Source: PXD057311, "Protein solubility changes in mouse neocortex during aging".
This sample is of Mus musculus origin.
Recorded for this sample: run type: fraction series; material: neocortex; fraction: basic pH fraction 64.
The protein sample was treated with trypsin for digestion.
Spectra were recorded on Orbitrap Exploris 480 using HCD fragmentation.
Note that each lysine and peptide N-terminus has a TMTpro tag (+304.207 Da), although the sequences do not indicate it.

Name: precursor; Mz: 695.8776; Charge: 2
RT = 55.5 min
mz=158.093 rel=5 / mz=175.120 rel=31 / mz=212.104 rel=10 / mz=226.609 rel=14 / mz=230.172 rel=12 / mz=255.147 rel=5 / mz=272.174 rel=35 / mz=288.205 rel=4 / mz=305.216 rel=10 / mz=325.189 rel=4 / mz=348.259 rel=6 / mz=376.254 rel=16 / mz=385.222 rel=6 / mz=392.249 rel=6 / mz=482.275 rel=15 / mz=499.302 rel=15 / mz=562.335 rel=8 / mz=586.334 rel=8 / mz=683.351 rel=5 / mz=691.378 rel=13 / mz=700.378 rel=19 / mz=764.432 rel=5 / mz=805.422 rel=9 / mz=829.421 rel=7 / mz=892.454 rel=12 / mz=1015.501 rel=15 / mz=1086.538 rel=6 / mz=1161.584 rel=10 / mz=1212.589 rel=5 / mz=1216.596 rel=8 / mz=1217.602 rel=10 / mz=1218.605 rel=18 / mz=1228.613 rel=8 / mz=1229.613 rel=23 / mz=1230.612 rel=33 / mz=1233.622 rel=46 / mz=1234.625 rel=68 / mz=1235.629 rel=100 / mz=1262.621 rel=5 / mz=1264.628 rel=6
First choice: AWENSPNLR (0.99)
PTMs: only the fixed ones
Mass error: +5.8 ppm
Share of listed intensity explained: 33%
Organism: Mus musculus
Ion assignments: y(1)-17 = 158.09, y(1) = 175.12, y(2) = 288.21, tag ion = 305.22, int PNL = 325.19, a(1) = 348.26, b(1) = 376.25, y(3)-17 = 385.22, y(4)-17 = 482.28, y(4) = 499.30, b(2) = 562.34, y(5) = 586.33, y(6)-17 = 683.35, b(3) = 691.38, y(6) = 700.38, b(4) = 805.42, y(7) = 829.42, b(5) = 892.45, y(8) = 1015.50